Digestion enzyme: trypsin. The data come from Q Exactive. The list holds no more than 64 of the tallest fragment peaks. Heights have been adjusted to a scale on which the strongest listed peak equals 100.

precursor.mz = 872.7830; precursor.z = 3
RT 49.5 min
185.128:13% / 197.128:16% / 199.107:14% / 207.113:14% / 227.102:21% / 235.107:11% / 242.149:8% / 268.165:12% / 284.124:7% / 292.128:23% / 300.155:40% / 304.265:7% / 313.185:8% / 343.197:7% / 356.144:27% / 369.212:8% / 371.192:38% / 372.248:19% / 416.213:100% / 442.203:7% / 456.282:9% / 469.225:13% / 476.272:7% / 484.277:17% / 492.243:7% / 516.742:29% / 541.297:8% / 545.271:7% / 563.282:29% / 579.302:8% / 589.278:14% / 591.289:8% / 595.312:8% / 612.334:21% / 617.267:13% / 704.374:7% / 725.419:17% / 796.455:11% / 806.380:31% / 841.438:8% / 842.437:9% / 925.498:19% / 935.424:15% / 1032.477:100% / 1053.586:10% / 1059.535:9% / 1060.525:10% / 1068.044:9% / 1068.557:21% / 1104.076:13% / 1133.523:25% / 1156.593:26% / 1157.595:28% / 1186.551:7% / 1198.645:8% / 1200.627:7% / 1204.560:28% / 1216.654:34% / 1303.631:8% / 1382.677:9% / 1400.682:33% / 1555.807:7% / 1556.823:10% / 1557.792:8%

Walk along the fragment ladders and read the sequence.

The precursor ion (m/z 872.7830, charge 3+) has a neutral mass of 2615.327 Da.

From the C-terminus, the y series, with water plus one proton (19.018) as its origin:
y? 416.213: +397.195 = a gap that this step does not resolve
y? 563.282: +147.069 = F
y? 806.380: +243.098 = a gap that may be D + Q, or E + N, or G + W (this step gives no order)
y? 935.424: +129.044 = E
y? 1032.477: +97.053 = P
y? 1133.523: +101.046 = T
y? 1204.560: +71.037 = A
y? 1303.631: +99.071 = V
y? 1400.682: +97.051 = P
Interval from the last y ion to the full peptide (MH+): 1215.65 = a gap that this step does not resolve

b series | from N-terminus | start H+ (1.007):
b2 185.128: +184.121 = a gap that may be A + L/I (this step gives no order)
b3 300.155: +115.027 = D
b4 371.192: +71.037 = A
b5 484.277: +113.085 = L/I
b6 612.334: +128.057 = Q
b7 725.419: +113.085 = L/I
b8 796.455: +71.036 = A
b9 925.498: +129.043 = E
b10 1053.586: +128.088 = K
b11 1216.654: +163.068 = Y

These singly charged ions give only part of the sequence: <gap 184.121>DALQLAEKYPVATPE<gap 243.098>F<gap 397.195>. Mass does not tell L from I, so L stands for either.

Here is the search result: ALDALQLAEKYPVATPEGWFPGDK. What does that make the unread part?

Gap 184.121 -> AL (184.121)
Gap 243.098 -> GW (243.101)
Gap 397.195 -> PGDK (397.196)
The whole peptide comes to 2615.327 Da, against 2615.327 measured.

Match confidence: very high
Assignments: b2 at 185.128 | internal PV at 197.128 | internal TP at 199.107 | internal PE at 227.102 | internal LQ at 242.149 | internal PVA at 268.165 | internal PEG at 284.124 | b3 at 300.155 | internal ALQ at 313.185 | a4 at 343.197 | internal PVAT at 369.212 | b4 at 371.192 | y4 at 416.213 | a5 at 456.282 | b5 at 484.277 | internal AEKY at 492.243 | y9^2 at 516.742 | y5-H2O at 545.271 | y5 at 563.282 | b6-NH3 at 595.312 | b6 at 612.334 | internal PEGWF at 617.267 | b7 at 725.419 | b8 at 796.455 | y7 at 806.380 | b9 at 925.498 | y8 at 935.424 | y9 at 1032.477 | b10 at 1053.586 | y10 at 1133.523 | y11-H2O at 1186.551 | b11-H2O at 1198.645 | y11 at 1204.560 | b11 at 1216.654 | y12 at 1303.631 | y13-H2O at 1382.677 | y13 at 1400.682